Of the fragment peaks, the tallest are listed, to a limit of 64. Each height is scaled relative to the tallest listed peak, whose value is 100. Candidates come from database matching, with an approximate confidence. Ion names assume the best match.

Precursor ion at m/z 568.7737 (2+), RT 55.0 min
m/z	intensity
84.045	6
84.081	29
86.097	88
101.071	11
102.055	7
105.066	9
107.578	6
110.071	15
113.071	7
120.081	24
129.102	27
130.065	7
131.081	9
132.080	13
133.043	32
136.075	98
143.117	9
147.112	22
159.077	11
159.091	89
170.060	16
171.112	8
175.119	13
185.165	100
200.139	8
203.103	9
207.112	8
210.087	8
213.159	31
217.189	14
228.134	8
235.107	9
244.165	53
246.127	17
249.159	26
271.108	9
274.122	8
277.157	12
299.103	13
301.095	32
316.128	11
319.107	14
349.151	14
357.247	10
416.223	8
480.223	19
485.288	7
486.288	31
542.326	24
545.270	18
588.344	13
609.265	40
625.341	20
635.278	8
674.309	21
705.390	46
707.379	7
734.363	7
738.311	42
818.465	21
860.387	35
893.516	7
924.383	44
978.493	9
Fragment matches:
  175.12 y1
  480.22 y4
  609.27 y5
  738.31 y6
  924.38 y7
  213.16 b2
  416.22 y4-64
  545.27 y5-64
  674.31 y6-64
  860.39 y7-64
  185.17 a2
  84.05 imm(E-18)
  86.10 imm(L/I)
  102.06 imm(E)
  159.09 imm(W)
Top hit: LVWEEAM(+15.99)SR (99%)
Modified residues: oxidation on M7
Formula: C49H77N13O16S
Calculated mass: 1135.5332 Da
Bond coverage: 5 of 8
Protein: Extracellular matrix protein 1 (ECM1, Q16610)
Species: Homo sapiens
Measured neutral mass: 1135.533 Da
Order not fixed by the main ion series: L1-V2, A6-S8

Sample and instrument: The sample originates from Homo sapiens. Sample details: material: wound fluid; clinical group: fingertip amputation wound; treatment: silicone finger cap. Proteolysis was carried out with trypsin. Data were collected on Q Exactive HF.